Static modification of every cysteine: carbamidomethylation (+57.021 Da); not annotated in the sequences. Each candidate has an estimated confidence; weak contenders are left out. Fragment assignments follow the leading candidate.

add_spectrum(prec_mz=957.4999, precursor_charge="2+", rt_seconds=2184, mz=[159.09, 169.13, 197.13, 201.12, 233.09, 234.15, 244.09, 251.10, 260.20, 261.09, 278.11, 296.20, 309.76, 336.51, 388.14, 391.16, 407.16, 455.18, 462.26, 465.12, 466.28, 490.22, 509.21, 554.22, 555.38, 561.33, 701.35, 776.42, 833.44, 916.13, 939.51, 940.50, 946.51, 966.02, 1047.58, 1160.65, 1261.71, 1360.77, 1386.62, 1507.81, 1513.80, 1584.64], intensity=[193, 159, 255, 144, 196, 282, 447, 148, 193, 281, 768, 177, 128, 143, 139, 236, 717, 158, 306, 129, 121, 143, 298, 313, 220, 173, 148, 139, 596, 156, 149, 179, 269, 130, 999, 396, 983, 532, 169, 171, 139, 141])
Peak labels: [(234.15, "y2 +SK"), (462.26, "y4 +DI"), (561.33, "y5 +V"), (776.42, "y7 +SQ"), (833.44, "y8 +G"), (946.51, "y9 +L"), (1047.58, "y10 +T"), (1160.65, "y11 +I"), (1261.71, "y12 +T"), (1360.77, "y13 +V"), (1507.81, "y14 +F"), (278.11, "b2 +YN"), (407.16, "b3 +E"), (554.22, "b4 +F"), (261.09, "b2-NH3"), (201.12, "internal VT"), (244.09, "internal NE"), (391.16, "internal NEF")]
Candidate sequences:
#1 YNEFVTITLGSQVDISK, confident, 99%
Molecular formula: C86H136N20O29
Theoretical neutral mass: 1912.9782 Da
Backbone bonds with an ion: 12 of 16
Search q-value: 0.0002
Measured neutral mass: 1912.985 Da
Residues the ladder does not order: Y1-N2, S11-Q12, D14-I15, S16-K17

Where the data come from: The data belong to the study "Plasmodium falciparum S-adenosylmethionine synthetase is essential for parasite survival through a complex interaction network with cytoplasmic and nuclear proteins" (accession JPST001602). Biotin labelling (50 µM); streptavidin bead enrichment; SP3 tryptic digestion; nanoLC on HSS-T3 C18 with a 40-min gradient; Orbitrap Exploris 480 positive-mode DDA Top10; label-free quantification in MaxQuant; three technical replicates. Recorded for this sample: organism: Plasmodium falciparum; strain: NF54; extract: streptavidin pull-down of biotinylated proteins; method: nanoLC-MS/MS Orbitrap Exploris 480 DDA positive mode. Peptides were produced with trypsin as the protease. Fragmented by HCD.